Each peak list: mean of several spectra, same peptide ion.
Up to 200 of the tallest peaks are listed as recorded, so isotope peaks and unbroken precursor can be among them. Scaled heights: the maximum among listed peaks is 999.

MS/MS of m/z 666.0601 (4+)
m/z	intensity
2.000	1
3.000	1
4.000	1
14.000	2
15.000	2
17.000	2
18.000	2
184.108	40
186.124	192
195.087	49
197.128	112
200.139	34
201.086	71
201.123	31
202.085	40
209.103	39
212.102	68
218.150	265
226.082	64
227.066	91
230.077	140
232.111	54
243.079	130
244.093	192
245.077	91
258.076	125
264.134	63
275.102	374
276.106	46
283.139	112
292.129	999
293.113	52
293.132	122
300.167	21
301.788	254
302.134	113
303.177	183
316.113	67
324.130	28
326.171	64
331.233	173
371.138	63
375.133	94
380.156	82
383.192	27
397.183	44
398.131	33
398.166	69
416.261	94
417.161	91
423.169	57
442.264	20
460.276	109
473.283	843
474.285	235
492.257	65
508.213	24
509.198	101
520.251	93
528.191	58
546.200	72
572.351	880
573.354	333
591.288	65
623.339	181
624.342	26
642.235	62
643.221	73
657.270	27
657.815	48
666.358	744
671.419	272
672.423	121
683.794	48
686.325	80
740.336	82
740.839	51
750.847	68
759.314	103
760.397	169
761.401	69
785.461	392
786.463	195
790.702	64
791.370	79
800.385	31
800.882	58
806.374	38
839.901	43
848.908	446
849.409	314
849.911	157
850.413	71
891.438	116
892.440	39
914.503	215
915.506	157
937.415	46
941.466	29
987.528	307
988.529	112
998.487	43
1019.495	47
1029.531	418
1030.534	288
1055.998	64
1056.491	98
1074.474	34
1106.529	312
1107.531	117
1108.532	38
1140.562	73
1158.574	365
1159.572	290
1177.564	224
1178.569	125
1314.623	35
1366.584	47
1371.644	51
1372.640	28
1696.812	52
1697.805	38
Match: YQMQDNGKPVEGHASQMHYELAK
Assignment confidence: 0.99
Matched intensity: 38% | Bond coverage: 19 of 22 | Protein's organism: Escherichia coli
Peak labels:
| m/z | ion |
|---|---|
| 200.14 | y2-H2O+ |
| 201.12 | y2-NH3+ |
| 218.15 | y2+ |
| 264.13 | a2+ |
| 275.10 | b2-NH3+ |
| 276.11 | b2-NH3+ M+1 |
| 292.13 | b2+ |
| 293.13 | b2+ M+1 |
| 300.17 | internal NGK |
| 324.13 | internal EGH |
| 326.17 | internal PVE |
| 331.23 | y3+ |
| 375.13 | internal MQD |
| 383.19 | internal PVEG |
| 423.17 | b3+ |
| 442.26 | y4-H2O+ |
| 460.28 | y4+ |
| 520.25 | internal PVEGH |
| 591.29 | internal PVEGHA |
| 623.34 | y5+ |
| 624.34 | y5+ M+1 |
| 657.82 | y11++ |
| 686.33 | y12++ |
| 750.85 | y13++ |
| 760.40 | y6+ |
| 761.40 | y6+ M+1 |
| 790.70 | y21+++ |
| 791.37 | y14-H2O++ |
| 800.39 | y14++ |
| 800.88 | y14++ M+1 |
| 839.90 | y15-H2O++ |
| 848.91 | y15++ |
| 849.41 | y15++ M+1 |
| 849.91 | y15++ M+2 |
| 850.41 | y15++ M+3 |
| 891.44 | y7+ |
| 892.44 | y7+ M+1 |
| 941.47 | y17++ |
| 998.49 | y18++ |
| 1019.50 | y8+ |
| 1056.00 | y19++ |
| 1056.49 | y19++ M+1 |
| 1106.53 | y9+ |
| 1107.53 | y9+ M+1 |
| 1108.53 | y9+ M+2 |
| 1177.56 | y10+ |
| 1178.57 | y10+ M+1 |
| 1314.62 | y11+ |
| 1371.64 | y12+ |
| 1372.64 | y12+ M+1 |
| 1696.81 | y15+ |
| 1697.81 | y15+ M+1 |

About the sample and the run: Species sampled: Escherichia coli. Method used for fragmentation: HCD.